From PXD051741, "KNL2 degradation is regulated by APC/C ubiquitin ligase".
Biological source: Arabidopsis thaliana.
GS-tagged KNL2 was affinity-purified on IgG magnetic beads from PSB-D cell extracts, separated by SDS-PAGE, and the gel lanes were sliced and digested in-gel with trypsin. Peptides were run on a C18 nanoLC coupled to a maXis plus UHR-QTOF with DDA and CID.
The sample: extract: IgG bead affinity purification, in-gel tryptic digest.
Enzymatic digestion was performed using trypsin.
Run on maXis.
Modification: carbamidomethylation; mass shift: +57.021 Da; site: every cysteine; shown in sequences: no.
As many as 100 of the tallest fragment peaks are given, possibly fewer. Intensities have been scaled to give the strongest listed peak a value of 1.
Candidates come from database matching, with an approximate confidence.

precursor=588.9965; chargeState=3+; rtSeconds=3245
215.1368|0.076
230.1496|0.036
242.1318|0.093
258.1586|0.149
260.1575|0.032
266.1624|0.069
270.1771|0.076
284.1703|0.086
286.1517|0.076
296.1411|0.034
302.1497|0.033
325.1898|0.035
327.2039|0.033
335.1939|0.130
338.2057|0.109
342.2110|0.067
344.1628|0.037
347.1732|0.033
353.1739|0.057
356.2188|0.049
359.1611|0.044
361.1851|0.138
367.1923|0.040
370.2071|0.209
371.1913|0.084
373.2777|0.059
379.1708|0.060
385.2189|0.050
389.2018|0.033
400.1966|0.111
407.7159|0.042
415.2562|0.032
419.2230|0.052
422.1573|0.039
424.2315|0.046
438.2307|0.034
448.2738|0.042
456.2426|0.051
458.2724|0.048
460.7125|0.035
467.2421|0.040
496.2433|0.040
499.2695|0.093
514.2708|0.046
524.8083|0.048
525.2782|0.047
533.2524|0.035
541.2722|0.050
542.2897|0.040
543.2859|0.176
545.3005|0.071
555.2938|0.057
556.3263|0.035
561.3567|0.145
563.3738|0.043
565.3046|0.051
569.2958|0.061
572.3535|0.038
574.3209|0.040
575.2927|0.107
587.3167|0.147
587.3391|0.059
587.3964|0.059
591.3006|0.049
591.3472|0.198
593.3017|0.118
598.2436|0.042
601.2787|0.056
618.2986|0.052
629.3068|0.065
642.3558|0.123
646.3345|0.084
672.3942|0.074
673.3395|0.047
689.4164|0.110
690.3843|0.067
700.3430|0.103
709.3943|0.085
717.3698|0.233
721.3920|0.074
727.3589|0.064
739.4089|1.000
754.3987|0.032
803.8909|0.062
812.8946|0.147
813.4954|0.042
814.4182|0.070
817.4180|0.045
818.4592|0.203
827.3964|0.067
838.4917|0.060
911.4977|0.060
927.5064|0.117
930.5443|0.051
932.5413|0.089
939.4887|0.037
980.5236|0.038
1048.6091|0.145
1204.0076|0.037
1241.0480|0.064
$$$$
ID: WVNVFAPIVPVASTHK
Match confidence: 99%
Mods: none | Elemental formula: C85H129N21O20 | Calculated mass: 1763.9723 Da | Error: -2.6 ppm | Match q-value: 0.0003 | Observed mass: 1763.968 Da
Ions assigned: 258.1586 = a2, 266.1624 = y2-H2O, 284.1703 = y2, 286.1517 = b2, 361.1851 = int NVF, 370.2071 = y7++, 385.2189 = y3, 400.1966 = b3, 456.2426 = int PVAST, 499.2695 = b4, 524.8083 = y10++, 525.2782 = y5-H2O, 543.2859 = y5, 593.3017 = int PVASTH, 629.3068 = b5-NH3, 642.3558 = y6, 646.3345 = b5, 700.3430 = b6-NH3, 717.3698 = b6, 721.3920 = y7-H2O, 739.4089 = y7, 814.4182 = b7, 927.5064 = b8, 1048.6091 = y10